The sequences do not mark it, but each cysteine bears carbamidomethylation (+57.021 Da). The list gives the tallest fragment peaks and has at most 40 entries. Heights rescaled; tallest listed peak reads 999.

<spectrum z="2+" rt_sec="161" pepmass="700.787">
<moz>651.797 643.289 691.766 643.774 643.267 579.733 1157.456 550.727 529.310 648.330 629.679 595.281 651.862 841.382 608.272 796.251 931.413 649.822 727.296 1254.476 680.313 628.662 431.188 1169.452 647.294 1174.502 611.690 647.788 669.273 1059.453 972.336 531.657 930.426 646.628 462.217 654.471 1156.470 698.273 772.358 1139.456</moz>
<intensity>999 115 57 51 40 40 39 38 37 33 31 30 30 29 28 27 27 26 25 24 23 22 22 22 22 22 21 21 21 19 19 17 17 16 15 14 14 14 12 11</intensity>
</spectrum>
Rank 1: DKEGDRAS[Phospho]EEGK
ID confidence: 99%
PTMs: phosphorylation on S8; Calculated mass: 1399.5617 Da; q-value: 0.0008; From protein: E3 ubiquitin-protein ligase HUWE1 (HUWE1, Q7Z6Z7); Protein positions: 2045-2056; Protein's organism: Homo sapiens
Peak assignments: 651.797 = prec-H3PO4^2+, 643.774 = y11^2+ isotope, 643.267 = y11^2+, 1157.456 = y10, 841.382 = b8-H3PO4, 1254.476 = b11, 1059.453 = y10-H3PO4, 930.426 = y9-H3PO4, 462.217 = y4, 1156.470 = b11-H3PO4, 772.358 = b7, 1139.456 = y10-H2O

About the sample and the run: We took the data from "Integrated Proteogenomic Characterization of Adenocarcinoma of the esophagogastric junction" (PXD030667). The specimen is from Homo sapiens. Peptides were produced with trypsin as the protease. The mass spectrometer used for acquisition was autoflex.